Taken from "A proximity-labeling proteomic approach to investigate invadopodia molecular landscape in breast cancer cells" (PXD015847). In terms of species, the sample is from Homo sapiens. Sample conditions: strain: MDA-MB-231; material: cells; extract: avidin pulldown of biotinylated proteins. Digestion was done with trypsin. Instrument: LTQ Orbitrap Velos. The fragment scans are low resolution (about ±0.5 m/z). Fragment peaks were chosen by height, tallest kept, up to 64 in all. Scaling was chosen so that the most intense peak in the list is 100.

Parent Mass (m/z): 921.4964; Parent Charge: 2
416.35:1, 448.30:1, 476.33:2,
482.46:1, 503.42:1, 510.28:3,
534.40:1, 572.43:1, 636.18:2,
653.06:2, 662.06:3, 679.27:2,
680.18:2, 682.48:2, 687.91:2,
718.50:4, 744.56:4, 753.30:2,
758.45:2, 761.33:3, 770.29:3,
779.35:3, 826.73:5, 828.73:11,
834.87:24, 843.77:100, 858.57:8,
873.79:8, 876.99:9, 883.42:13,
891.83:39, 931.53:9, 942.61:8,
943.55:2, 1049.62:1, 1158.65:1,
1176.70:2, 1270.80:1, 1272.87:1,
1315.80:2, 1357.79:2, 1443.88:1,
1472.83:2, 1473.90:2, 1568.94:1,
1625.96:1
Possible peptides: {"(+57.02)-RPAQPHRPSPASSLQR": "55%", "something else": "45%"}
Observed mass: 1840.978 Da
Fragment ions:
- 834.87: b15^2
- 883.42: b7-NH3
- 942.61: y9
- 744.56: b6
- 510.28: b4
- 758.45: y7
- 943.55: y9 isotope
- 416.35: y3